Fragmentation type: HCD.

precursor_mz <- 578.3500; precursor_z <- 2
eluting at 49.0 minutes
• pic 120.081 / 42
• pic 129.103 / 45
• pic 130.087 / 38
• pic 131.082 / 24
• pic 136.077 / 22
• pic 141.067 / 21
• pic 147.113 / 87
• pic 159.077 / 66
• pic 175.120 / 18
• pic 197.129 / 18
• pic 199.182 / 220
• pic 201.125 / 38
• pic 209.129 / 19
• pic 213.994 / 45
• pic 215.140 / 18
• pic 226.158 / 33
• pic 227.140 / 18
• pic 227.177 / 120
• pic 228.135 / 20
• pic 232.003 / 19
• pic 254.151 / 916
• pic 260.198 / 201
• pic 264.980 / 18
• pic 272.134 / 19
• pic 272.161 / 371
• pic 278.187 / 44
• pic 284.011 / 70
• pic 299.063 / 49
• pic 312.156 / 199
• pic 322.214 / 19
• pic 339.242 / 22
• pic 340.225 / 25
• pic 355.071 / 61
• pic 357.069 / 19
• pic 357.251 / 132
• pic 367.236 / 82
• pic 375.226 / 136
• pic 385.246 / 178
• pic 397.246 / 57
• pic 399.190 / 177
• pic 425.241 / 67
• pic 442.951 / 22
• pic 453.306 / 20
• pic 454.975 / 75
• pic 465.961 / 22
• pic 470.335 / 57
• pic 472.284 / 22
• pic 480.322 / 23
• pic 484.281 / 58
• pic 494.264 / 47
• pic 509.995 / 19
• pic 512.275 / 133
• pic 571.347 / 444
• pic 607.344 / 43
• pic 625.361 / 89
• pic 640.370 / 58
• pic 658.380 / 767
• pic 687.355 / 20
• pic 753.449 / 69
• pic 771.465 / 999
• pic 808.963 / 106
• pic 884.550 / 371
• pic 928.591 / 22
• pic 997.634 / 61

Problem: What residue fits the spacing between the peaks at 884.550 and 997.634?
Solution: The separation is 113.084, consistent with leucine or isoleucine (L/I) at residue mass 113.084.

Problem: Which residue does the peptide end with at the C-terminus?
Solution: Residue: lysine (K).

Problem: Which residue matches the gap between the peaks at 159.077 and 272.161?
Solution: Delta = 113.084; match: leucine or isoleucine (L/I) (residue mass 113.084).

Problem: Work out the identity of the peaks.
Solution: [(129.103, "y1-H2O+"), (130.087, "y1-NH3+"), (131.082, "a2+"), (141.067, "b2-H2O+"), (147.113, "y1+"), (159.077, "b2+"), (197.129, "internal PV"), (199.182, "internal LI-CO"), (201.125, "internal LS"), (215.140, "internal TL"), (227.177, "internal LI"), (254.151, "b3-H2O+"), (260.198, "y2+"), (272.161, "b3+"), (312.156, "internal PVD"), (357.251, "a4+"), (367.236, "b4-H2O+"), (375.226, "y3+"), (385.246, "b4+"), (397.246, "internal LSPV"), (399.190, "internal SPVD"), (425.241, "internal PVDI"), (480.322, "b5-H2O+"), (571.347, "y5+"), (640.370, "y6-H2O+"), (658.380, "y6+"), (753.449, "y7-H2O+"), (771.465, "y7+"), (884.550, "y8+"), (997.634, "y9+")]

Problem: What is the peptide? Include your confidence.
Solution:
  GTLILSPVDIK [good]

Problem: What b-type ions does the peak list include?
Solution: b2, b3 and b4.

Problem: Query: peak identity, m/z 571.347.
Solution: Peak m/z 571.347 -> y5+: the last 5 residues (PVDIK), charge 1+.

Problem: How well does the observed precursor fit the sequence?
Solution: Calculation gives m/z 578.3528, hence an error of -4.9 ppm.

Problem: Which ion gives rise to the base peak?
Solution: The ion observed at m/z 771.465 is y7+. It represents the last 7 residues (LSPVDIK), charge 1+.